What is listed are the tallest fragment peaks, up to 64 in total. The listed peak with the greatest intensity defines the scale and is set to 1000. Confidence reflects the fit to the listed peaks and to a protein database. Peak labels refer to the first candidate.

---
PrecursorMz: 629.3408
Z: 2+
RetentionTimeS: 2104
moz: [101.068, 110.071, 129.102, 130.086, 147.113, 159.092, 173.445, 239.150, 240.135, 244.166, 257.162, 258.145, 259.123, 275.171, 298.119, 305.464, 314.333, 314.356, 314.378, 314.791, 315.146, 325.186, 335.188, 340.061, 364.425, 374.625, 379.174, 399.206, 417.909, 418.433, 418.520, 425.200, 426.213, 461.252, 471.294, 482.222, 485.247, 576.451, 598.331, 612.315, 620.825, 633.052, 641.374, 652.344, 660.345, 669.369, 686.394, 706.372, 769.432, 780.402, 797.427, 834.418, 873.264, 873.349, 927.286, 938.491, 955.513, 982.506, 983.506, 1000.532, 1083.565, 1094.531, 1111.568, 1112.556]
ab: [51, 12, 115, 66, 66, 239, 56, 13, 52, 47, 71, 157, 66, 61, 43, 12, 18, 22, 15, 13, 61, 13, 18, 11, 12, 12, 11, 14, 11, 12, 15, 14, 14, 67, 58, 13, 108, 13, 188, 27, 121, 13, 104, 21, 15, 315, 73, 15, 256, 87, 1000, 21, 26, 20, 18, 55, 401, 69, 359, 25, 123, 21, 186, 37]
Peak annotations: y1 at 147.113, y2 at 275.171, y3 at 461.252, y5 at 660.345, b4 at 485.247, b5 at 598.331, b6 at 669.369, b6++ at 335.188, b7 at 797.427, b8 at 983.506, b9 at 1111.568, y1-H2O at 129.102, y1-NH3 at 130.086, y2-H2O at 257.162, y2-NH3 at 258.145, y9-H2O at 1083.565, b6-NH3 at 652.344, b7-NH3 at 780.402, b9-NH3 at 1094.531, a6 at 641.374, a7 at 769.432, a8 at 955.513, precursor-NH3++ at 620.825, QW internal at 315.146, W immonium at 159.092
Top candidate: RQAELAQWQK (confident)
Monoisotopic mass: 1256.6626 Da
Bond coverage: 6 of 9
Protein match: Cytochrome c oxidase assembly factor 3 homolog, mitochondrial (COA3, Q9Y2R0)
Location: 39-48
Taxon: Homo sapiens
Order not shown by the fragments: R1-E4

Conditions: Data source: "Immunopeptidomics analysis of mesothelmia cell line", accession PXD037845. Origin (species): Homo sapiens. The workflow contained no protease digestion step. Note that the instrument was Orbitrap Fusion.